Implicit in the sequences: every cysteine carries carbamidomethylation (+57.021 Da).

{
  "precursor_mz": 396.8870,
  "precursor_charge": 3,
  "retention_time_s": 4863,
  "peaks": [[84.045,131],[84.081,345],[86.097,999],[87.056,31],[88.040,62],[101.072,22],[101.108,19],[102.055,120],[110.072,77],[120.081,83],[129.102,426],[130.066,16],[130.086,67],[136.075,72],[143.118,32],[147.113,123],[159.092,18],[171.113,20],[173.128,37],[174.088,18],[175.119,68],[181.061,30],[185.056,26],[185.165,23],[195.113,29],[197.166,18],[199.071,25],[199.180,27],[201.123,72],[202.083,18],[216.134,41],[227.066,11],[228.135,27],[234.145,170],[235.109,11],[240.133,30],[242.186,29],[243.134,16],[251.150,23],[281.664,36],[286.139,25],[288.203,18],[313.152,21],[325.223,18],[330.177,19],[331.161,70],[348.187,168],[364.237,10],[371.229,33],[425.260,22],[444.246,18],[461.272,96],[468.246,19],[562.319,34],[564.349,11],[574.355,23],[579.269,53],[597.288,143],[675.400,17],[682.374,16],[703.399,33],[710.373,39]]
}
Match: EDIKELLNSK (99%)
Modified residues: none
Chemical formula: C51H89N13O19
Intensity explained: 76%
Bond coverage: 6 of 9
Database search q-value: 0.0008
Neutral mass: 1187.639 Da
Order not fixed by the main ion series: E1-K4
Annotated peaks: 84.045: immonium E-H2O, 84.081: immonium K-NH3, 86.097: immonium L/I, 87.056: immonium N, 88.040: immonium D, 101.108: immonium K, 102.055: a1, 129.102: y1-H2O, 130.086: y1-NH3, 147.113: y1, 174.088: int(NS-CO), 202.083: int(NS), 216.134: y2-H2O, 227.066: b2-H2O, 228.135: int(LN), 234.145: y2, 242.186: int(IK), 243.134: int(EL), 330.177: y3-H2O, 331.161: y3-NH3, 348.187: y3, 371.229: int(IKE), 444.246: y4-NH3, 461.272: y4, 468.246: b4-H2O, 574.355: y5, 597.288: b5-H2O, 703.399: y6, 710.373: b6-H2O

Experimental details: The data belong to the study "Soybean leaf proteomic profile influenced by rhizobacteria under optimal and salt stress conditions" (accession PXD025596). Organism of origin: Glycine max. Recorded for this sample: material: leaf; setting: growth chamber, vermiculite; time: 28 days after planting. Enzyme used for proteolysis: trypsin. The spectra were recorded on Q Exactive HF.